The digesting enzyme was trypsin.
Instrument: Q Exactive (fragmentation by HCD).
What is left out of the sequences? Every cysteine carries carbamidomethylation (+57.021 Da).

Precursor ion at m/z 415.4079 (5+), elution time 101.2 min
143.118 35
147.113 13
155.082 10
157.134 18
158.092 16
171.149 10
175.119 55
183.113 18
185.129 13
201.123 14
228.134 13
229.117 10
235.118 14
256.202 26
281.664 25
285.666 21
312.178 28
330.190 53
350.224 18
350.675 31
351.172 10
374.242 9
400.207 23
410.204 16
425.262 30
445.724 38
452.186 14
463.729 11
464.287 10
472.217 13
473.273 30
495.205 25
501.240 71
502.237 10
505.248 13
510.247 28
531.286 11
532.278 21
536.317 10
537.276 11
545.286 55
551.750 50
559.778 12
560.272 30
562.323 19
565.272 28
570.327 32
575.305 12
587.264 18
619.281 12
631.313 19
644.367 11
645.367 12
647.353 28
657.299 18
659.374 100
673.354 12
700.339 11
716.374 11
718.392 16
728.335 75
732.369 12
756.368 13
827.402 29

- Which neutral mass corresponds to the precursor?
  The calculation (m/z − 1.00728) × 5 returns 2072.003 Da.

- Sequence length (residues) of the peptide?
  Length: 18 residues.

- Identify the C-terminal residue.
  Arginine (R).

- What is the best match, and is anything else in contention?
  AGADHIYVQVEACPHLHR
Confidence: 99%
Other possibilities: -

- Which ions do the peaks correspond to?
  659.374 y5; 728.335 b7; 501.240 y8-H2O²⁺; 175.119 y1; 330.190 y5²⁺; 445.724 y7²⁺; 425.262 y3; 827.402 b8; 565.272 b6; 312.178 y2; 510.247 y8²⁺; 281.664 y4²⁺; 562.323 y4; 410.204 y6²⁺; 158.092 y1-NH3; 452.186 b5; 235.118 internal-PH; 201.123 internal-VE-CO; 228.134 internal-VQ; 559.778 y9²⁺; 537.276 a6; 700.339 a7; 229.117 internal-VE

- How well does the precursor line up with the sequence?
  Theory gives m/z 415.4075; the error is then +1.0 ppm.

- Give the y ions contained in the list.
  y1, y2, y3, y4, y5, y6, y7, y8 and y9.

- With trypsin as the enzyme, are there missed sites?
  Zero.

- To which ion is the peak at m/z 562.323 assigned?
  At m/z 562.323: y4, corresponding to the last 4 residues (HLHR), charge 1+.